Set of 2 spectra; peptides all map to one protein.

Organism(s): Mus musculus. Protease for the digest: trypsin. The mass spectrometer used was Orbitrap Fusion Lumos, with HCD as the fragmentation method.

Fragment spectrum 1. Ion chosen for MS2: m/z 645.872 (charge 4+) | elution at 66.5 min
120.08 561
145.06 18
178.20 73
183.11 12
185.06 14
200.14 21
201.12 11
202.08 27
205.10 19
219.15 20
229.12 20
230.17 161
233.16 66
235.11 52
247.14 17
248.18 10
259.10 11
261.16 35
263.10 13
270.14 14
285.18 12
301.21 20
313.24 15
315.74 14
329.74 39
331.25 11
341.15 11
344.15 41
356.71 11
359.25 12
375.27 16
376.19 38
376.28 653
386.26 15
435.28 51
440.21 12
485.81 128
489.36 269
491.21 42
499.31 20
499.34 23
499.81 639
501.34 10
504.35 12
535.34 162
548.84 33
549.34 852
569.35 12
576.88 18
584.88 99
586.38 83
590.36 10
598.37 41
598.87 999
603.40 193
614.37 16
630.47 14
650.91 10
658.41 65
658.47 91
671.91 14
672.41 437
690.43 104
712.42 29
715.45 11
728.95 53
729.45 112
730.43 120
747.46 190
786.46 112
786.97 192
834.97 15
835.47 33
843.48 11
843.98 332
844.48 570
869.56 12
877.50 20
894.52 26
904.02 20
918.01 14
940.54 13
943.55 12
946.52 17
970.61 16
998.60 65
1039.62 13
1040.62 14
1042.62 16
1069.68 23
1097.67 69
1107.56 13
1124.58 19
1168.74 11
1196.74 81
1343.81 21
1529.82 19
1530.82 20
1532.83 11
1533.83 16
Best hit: (+229.16)-AK(+229.16)PNEVVFLDDFGSNLK(+229.16) (prob. 99%)
Annotated peaks:
120.08	immonium F
145.06	internal GS
201.12	internal EV-CO
202.08	internal SN
205.10	internal FG
219.15	internal VF-CO
229.12	internal EV
230.17	intact tag
233.16	internal FL-CO
235.11	internal DF-CO
247.14	internal VF
259.10	internal GSN
261.16	internal FL
263.10	internal DF
301.21	b1
329.74	b2++
341.15	internal PNE
344.15	internal LDD
359.25	y1-NH3
376.19	internal FLD
376.28	y1
435.28	b4++
440.21	internal PNEV
489.36	y2
491.21	internal FLDD
499.81	b5++
549.34	b6++
586.38	y3-NH3
590.36	b7-NH3++
598.87	b7++
603.40	y3
630.47	a2
658.47	b2
672.41	b8++
690.43	y4
728.95	b9++
729.45	y5-H2O
730.43	y5-NH3
747.46	y5
786.46	b10++
786.97	b10++ 13C
834.97	b11-H2O++
835.47	b11-NH3++
843.98	b11++
844.48	b11++ 13C
869.56	b4
877.50	y6-NH3
894.52	y6
970.61	a5
998.60	b5
1069.68	a6
1097.67	b6
1107.56	y8-NH3
1124.58	y8
1168.74	a7
1196.74	b7
1343.81	b8

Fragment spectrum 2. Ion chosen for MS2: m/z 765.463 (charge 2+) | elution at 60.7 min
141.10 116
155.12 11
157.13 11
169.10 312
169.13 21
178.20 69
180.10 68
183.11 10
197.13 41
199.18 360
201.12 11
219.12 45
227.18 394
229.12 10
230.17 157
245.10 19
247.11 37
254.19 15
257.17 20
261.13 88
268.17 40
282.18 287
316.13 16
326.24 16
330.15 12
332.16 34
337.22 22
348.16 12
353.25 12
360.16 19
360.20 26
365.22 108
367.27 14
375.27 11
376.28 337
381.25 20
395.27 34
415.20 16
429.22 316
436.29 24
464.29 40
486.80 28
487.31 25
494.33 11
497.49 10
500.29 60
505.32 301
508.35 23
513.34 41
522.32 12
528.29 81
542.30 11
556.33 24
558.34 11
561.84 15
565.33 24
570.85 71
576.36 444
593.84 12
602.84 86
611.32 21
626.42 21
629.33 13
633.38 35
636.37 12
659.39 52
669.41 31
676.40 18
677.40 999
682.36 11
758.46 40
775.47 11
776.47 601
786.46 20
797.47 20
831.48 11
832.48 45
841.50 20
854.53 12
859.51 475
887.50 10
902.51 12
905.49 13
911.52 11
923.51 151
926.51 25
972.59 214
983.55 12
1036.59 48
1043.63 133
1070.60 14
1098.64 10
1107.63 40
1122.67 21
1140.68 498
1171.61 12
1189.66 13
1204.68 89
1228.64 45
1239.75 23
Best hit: ILVPALM(+15.99)VTAEK(+229.16) (prob. 99%)
Annotated peaks:
141.10	internal PA-CO
169.10	internal PA
169.13	internal VP-CO
183.11	internal VT-H2O
197.13	internal VP
199.18	a2
201.12	internal VT
219.12	internal M(+15.99)V-CO
227.18	b2
230.17	intact tag
247.11	internal M(+15.99)V
261.13	internal LM(+15.99)
268.17	internal VPA
282.18	internal PAL
326.24	b3
330.15	internal M(+15.99)VT-H2O
332.16	internal ALM(+15.99)
348.16	internal M(+15.99)VT
360.20	internal LM(+15.99)V
376.28	y1
381.25	internal LVPA
429.22	internal PALM(+15.99)
487.31	y2-H2O
494.33	b5
505.32	y2
528.29	internal PALM(+15.99)V
558.34	y3-H2O
570.85	y9-CH4SO++
576.36	y3
593.84	y9-H2O++
602.84	y9++
629.33	internal PALM(+15.99)VT
659.39	y4-H2O
677.40	y4
758.46	y5-H2O
776.47	y5
859.51	y6-CH4SO
905.49	y6-H2O
923.51	y6
972.59	y7-CH4SO
1036.59	y7
1043.63	y8-CH4SO
1107.63	y8
1140.68	y9-CH4SO
1204.68	y9
1239.75	y10-CH4SO

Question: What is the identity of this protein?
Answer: Bifunctional epoxide hydrolase 2 (Ephx2, P34914).

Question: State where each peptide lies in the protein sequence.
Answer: AKPNEVVFLDDFGSNLK (175-191), ILVPALMVTAEK (483-494).

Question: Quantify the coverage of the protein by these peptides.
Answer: 5%, that is 29 of 554 residues.